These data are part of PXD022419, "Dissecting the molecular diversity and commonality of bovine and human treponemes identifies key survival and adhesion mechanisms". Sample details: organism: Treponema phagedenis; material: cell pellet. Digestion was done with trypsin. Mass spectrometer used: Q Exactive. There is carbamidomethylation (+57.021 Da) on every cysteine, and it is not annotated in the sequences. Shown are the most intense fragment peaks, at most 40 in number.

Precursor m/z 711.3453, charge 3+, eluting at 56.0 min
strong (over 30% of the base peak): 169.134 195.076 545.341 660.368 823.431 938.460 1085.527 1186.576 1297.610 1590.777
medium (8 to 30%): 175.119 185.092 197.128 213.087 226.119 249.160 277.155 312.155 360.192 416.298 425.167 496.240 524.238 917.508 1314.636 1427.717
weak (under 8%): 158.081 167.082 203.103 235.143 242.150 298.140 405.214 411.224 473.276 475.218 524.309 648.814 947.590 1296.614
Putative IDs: {"ETDPVYLQTFDYN[+0.9840]ELKR": "high, 99%"}
Chemical formula: C96H142N22O33
Intensity explained: 86%
Bonds covered: 11 of 16
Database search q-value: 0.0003
Peak annotations: 169.134 -> int PV-CO, 175.119 -> y1, 197.128 -> int PV, 203.103 -> a2, 213.087 -> b2-H2O, 242.150 -> int LQ, 249.160 -> int YL-CO, 277.155 -> int YL, 312.155 -> int DPV, 360.192 -> int PVY, 405.214 -> int YLQ, 416.298 -> y3, 425.167 -> b4-H2O, 473.276 -> int PVYL, 475.218 -> int DPVY, 524.238 -> b5-H2O, 545.341 -> y4, 648.814 -> y10-H2O 2+, 660.368 -> y5, 823.431 -> y6, 938.460 -> y7, 1085.527 -> y8, 1186.576 -> y9, 1296.614 -> y10-H2O, 1297.610 -> y10-NH3, 1314.636 -> y10, 1427.717 -> y11, 1590.777 -> y12